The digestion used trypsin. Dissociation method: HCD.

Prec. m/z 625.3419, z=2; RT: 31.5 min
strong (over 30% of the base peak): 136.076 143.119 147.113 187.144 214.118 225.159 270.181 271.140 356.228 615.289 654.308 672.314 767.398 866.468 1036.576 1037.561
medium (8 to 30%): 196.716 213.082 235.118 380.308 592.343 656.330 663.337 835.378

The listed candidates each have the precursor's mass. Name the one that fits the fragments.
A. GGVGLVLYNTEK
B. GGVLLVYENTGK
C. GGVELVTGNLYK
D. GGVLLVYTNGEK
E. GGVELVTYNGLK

The answer is A.

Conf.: 0.99
Assignments: 866.47: y7; 767.40: y6; 270.18: internal VGL; 136.08: immonium Y; 654.31: y5; 271.14: b4; 1036.58: y9; 147.11: y1; 214.12: b3